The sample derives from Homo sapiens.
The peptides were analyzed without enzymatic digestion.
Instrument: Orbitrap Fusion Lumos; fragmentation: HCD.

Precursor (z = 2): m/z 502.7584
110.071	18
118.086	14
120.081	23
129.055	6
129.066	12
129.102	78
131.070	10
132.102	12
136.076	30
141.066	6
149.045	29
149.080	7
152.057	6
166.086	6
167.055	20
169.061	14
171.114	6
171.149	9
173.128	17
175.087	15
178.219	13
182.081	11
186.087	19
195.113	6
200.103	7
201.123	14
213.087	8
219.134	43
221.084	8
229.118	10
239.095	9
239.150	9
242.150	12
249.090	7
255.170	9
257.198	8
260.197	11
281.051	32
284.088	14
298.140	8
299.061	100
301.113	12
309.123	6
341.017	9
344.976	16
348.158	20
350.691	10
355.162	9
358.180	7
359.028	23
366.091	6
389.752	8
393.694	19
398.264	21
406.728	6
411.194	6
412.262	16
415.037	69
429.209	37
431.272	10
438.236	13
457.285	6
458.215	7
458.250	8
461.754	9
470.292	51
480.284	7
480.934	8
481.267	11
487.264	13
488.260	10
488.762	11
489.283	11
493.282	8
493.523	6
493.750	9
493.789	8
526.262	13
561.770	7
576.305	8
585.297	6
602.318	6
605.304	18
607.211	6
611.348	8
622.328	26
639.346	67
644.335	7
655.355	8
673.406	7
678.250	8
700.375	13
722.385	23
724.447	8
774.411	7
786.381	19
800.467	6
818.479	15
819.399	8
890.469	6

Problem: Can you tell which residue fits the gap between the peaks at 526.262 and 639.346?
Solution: Measured gap 113.084 versus residue mass 113.084: a match to leucine or isoleucine (L/I).

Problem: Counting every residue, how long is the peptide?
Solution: 9 residues in total.

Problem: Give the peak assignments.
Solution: 118.086 (y1 +V), 219.134 (y2 +T), 576.305 (y5 +PIM(+15.99)), 429.209 (b4), 526.262 (b5 +P), 639.346 (b6 +I), 786.381 (b7 +M(+15.99)), 393.694 (b7++), 201.123 (y2-H2O), 348.158 (y3-H2O), 239.150 (b2-H2O), 411.194 (b4-H2O), 722.385 (b7-CH4SO), 611.348 (a6), 493.750 (p-H2O++), 301.113 (QGD internal), 358.180 (PIM(+15.99) internal)

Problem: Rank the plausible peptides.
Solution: KQGDPIM(+15.99)TV
Certainty: firm
Alternative assignments: nothing close

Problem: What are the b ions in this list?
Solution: b4, b5, b6 and b7.

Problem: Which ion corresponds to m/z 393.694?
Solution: m/z 393.694 = b7++; the first 7 residues (KQGDPIM), charge 2+.

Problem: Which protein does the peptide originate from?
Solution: Tectonic-2 (TCTN2, Q96GX1), residues 280 to 288.

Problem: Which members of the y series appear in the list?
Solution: y1, y2 and y5.